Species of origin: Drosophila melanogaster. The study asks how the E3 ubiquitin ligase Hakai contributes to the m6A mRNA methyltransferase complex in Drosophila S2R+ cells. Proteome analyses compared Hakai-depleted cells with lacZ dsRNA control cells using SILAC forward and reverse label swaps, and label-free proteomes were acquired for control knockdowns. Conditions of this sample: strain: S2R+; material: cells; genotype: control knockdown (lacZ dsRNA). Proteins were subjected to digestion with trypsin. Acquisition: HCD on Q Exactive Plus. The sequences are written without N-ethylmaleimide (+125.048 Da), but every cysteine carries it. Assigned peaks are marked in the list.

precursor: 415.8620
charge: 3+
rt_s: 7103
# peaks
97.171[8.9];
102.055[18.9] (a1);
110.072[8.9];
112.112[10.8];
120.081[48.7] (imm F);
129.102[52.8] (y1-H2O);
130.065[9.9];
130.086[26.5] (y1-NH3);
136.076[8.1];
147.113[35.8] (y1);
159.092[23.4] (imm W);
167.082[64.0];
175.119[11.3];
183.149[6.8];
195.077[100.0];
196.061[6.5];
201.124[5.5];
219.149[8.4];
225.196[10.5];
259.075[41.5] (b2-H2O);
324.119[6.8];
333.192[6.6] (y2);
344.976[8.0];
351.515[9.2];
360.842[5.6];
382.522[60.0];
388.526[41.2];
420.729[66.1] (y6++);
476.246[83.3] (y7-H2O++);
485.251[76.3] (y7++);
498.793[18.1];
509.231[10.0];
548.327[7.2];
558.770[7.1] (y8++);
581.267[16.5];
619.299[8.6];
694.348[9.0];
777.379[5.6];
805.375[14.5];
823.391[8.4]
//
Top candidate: EM(+15.99)EGFRFWK
Probability correct: 0.99
Elemental formula: C58H80N14O15S
Calculated monoisotopic mass: 1244.5648 Da
Explained intensity: 50%
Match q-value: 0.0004
Neutral mass: 1244.564 Da
Order taken from the database: G4-F7